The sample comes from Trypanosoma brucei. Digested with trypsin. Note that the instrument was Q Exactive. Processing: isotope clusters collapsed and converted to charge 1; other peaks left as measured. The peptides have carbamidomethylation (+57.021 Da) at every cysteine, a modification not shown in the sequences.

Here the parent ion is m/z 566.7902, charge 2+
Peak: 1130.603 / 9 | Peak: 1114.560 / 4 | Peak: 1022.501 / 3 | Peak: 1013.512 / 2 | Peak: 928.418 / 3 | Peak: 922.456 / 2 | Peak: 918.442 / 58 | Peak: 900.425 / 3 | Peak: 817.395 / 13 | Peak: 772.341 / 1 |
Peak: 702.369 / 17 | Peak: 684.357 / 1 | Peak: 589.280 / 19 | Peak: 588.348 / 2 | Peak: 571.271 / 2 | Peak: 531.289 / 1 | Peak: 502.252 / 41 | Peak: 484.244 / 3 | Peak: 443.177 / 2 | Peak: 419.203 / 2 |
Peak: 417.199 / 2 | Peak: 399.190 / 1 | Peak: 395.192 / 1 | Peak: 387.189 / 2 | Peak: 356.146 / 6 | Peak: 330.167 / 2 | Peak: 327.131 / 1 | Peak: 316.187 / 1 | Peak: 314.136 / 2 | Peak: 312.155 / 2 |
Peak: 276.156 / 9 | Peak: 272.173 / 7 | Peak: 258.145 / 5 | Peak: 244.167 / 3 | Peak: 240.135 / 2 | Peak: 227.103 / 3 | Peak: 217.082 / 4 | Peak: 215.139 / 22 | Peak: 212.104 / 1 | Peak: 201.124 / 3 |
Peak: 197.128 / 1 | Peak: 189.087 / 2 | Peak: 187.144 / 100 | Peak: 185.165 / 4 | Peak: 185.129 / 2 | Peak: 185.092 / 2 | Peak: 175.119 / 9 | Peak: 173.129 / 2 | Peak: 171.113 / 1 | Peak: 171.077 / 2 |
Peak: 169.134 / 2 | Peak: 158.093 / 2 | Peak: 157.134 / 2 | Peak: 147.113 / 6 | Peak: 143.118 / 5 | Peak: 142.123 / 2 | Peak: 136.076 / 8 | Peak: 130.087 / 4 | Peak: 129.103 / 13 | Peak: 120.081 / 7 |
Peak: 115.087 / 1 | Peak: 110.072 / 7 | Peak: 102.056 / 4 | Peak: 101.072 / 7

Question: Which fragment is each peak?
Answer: y1 at 147.113, y2 at 276.156, y4 at 502.252, y5 at 589.280, y6 at 702.369, y7 at 817.395, y8 at 918.442, b2 at 215.139, b3 at 316.187, y1-H2O at 129.103, y1-NH3 at 130.087, y2-H2O at 258.145, y3-H2O at 387.189, y4-H2O at 484.244, y5-H2O at 571.271, y6-H2O at 684.357, y8-H2O at 900.425, y9-H2O at 1013.512, b2-H2O at 197.128, a2 at 187.144, internal-LS-CO at 173.129, internal-SP at 185.092, internal-TD-CO at 189.087, internal-LS at 201.124, internal-TD at 217.082, internal-PE at 227.103, internal-LTD-H2O at 312.155, internal-SPE at 314.136, internal-LTD at 330.167, internal-PEE at 356.146, internal-TDLS at 417.199, internal-SPEE at 443.177, Imm-E at 102.056

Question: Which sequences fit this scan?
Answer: TLTDLSPEEK
Confidence: firm

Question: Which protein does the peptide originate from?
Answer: Uncharacterized protein (Tb11.01.5780, Q382B8), residues 151 to 160.

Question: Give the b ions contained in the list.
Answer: b2 and b3.

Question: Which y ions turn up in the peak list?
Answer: y1, y2, y4, y5, y6, y7 and y8.